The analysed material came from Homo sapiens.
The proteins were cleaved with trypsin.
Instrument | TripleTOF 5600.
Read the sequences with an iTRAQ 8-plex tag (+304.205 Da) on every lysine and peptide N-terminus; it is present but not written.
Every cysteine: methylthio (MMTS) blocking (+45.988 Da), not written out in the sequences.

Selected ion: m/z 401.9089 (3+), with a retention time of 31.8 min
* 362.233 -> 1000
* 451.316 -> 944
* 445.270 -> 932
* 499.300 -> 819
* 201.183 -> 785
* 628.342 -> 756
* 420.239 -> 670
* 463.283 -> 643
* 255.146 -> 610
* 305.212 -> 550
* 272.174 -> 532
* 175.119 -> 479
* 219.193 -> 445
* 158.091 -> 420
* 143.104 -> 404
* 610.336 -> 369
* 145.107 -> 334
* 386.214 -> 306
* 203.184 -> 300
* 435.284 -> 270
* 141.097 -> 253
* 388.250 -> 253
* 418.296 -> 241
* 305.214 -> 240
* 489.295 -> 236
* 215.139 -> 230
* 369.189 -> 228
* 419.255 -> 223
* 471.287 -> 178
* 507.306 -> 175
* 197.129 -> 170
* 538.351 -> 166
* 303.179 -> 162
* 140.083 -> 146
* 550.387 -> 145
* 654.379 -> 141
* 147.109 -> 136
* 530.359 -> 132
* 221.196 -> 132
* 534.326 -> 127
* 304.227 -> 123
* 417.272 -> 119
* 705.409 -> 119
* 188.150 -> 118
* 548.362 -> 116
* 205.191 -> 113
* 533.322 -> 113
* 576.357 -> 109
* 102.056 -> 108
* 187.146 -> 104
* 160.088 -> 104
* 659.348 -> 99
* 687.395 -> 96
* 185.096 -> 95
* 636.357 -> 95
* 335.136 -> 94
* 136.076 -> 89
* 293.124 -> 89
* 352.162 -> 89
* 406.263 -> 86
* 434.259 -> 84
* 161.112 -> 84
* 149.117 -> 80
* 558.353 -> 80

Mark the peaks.
y1 175.12
y2 272.17
y3 386.21
y4 499.30
y5 628.34
b1 362.23
b2 463.28
b4 705.41
y1-NH3 158.09
y2-NH3 255.15
y3-NH3 369.19
y3-NH3²⁺ 185.10
y5-H2O 610.34
b2-H2O 445.27
b3-H2O 558.35
b4-H2O 687.40
a2 435.28
int TI-CO 187.15
int TI-H2O 197.13
int TI 215.14
imm. E 102.06
cleaved tag 305.21

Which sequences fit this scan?
GTIEINPR, probability 90%

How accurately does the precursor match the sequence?
+10.2 ppm, based on a calculated m/z of 401.9048.

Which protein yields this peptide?
Quinone oxidoreductase (CRYZ, Q08257), residues 250 to 257.